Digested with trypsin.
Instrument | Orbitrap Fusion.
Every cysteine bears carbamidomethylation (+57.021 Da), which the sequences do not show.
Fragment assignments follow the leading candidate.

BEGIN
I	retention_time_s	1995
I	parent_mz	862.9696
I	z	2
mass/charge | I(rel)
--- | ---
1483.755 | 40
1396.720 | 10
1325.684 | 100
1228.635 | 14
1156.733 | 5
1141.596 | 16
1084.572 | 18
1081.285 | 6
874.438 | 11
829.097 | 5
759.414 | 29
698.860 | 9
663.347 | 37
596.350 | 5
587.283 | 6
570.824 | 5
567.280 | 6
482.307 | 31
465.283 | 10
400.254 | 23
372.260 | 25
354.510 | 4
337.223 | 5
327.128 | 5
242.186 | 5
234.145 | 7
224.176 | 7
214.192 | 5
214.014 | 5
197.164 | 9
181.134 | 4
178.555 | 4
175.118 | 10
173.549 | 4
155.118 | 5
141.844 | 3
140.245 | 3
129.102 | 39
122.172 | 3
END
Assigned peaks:
m/z 175.118: y_1
m/z 214.192: a_2
m/z 224.176: b_2-H2O
m/z 242.186: b_2
m/z 372.260: a_4
m/z 400.254: b_4
m/z 465.283: y_4-NH3
m/z 482.307: y_4
m/z 596.350: y_5
m/z 663.347: y_12++
m/z 698.860: y_13++
m/z 759.414: y_6
m/z 874.438: y_7
m/z 1084.572: y_9
m/z 1141.596: y_10
m/z 1228.635: y_11
m/z 1325.684: y_12
m/z 1396.720: y_13
m/z 1483.755: y_14
Peptide matches:
1. KISAPSGPLDYNPPLR (near certain, 99%)
Modified residues: none | Theoretical neutral mass: 1723.9257 Da | Mass error: -0.6 ppm | Cleavages seen: 11 of 15 | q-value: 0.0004 | Observed mass: 1723.925 Da | Order taken from the database: K1-I2, P8-L9, P13-L15